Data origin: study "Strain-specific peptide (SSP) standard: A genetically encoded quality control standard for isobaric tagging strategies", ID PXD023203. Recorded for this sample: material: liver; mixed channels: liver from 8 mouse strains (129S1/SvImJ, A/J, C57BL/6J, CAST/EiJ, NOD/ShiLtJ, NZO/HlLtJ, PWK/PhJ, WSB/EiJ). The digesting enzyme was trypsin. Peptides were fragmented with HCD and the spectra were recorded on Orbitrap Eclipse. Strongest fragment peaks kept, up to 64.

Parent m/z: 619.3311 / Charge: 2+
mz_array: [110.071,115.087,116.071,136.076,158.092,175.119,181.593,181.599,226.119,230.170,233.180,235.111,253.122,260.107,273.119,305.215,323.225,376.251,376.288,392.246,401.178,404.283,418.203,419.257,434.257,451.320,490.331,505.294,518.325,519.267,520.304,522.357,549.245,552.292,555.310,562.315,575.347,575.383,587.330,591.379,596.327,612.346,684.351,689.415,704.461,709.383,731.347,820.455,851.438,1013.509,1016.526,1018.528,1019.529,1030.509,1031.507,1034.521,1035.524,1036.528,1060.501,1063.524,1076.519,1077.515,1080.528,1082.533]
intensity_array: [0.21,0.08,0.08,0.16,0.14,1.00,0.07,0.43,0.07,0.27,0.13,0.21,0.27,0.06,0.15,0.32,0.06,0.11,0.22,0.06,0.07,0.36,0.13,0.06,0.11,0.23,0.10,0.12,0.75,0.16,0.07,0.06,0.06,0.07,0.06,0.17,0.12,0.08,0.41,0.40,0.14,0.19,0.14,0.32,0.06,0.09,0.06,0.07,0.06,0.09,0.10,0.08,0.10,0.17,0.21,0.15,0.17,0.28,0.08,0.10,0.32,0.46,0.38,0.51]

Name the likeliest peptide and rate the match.
(tmtpro)-T(fo)ALAMGADR - probable

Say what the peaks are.
158.092 (y1-NH3), 175.119 (y1), 273.119 (y2-NH3), 305.215 (whole tag), 401.178 (y4-NH3), 418.203 (y4), 434.257 (b1), 505.294 (b2), 549.245 (y5), 689.415 (b4), 820.455 (b5)